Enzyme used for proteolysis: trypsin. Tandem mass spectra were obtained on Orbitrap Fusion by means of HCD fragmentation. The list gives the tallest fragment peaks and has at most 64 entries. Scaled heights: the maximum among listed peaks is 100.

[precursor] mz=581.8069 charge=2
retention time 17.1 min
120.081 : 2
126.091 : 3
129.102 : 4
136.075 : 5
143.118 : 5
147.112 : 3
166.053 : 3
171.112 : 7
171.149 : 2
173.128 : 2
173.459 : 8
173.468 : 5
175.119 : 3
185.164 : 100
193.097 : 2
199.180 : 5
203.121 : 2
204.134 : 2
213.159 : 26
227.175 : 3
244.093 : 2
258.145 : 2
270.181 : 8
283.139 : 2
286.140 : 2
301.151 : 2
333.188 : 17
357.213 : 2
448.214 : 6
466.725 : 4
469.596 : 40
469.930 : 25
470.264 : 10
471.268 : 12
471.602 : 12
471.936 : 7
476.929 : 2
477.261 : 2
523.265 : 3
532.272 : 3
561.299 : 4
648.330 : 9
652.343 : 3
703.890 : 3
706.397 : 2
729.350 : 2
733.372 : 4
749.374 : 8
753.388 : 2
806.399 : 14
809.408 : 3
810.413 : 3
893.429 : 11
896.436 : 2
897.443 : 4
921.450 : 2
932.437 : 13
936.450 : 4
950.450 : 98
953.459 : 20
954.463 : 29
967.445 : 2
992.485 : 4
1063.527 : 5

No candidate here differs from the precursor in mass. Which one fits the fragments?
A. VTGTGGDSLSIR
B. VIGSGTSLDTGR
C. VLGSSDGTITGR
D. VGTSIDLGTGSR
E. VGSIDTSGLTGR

Candidate B, VIGSGTSLDTGR. A count of matched b and y ions gives 4 for A, 14 for B, 10 for C, 4 for D and 6 for E.

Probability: 98%
Marked peaks: 185.16 is a2; 950.45 is y10; 213.16 is b2; 333.19 is y3; 806.40 is y8; 932.44 is y10-H2O; 893.43 is y9; 648.33 is y6; 270.18 is b3; 749.37 is y7; 171.11 is internal IG; 448.21 is y4; 143.12 is internal IG-CO; 1063.53 is y11; 466.73 is y10-H2O^2; 561.30 is y5; 175.12 is y1; 532.27 is y11^2; 523.27 is y11-H2O^2; 258.15 is internal IGS; 357.21 is b4